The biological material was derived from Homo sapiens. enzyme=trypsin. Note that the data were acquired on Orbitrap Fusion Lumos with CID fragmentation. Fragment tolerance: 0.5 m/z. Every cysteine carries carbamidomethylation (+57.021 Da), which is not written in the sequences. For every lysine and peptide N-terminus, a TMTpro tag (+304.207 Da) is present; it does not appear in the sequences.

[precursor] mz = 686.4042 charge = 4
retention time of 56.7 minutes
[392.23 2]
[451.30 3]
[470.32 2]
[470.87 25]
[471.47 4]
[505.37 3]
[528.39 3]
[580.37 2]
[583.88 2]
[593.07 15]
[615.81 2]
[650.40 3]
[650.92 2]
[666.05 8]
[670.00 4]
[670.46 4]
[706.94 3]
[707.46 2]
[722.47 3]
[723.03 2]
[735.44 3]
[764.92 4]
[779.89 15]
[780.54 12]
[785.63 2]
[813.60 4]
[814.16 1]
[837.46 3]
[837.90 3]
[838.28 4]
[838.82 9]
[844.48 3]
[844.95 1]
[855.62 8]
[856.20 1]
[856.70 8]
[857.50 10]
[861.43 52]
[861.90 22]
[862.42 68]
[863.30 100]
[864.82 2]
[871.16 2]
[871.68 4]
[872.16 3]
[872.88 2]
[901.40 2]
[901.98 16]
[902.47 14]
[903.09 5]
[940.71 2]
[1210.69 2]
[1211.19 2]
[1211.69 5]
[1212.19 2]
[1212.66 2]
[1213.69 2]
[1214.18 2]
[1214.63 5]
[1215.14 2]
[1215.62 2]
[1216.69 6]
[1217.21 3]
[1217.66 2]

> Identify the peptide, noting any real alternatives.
{"TVTEYKIDEDGKK": "99%"}

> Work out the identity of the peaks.
451.30 y1
470.87 y3^2
528.39 y4^2
593.07 y5^2
650.40 y6^2
706.94 y7^2
505.37 b2
735.44 b4
666.05 b6^2
722.47 b7^2
844.48 b9^2
901.98 b10^2
779.89 b8^2 or y12^3

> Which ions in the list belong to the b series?
b2, b4, b6, b7, b9 and b10.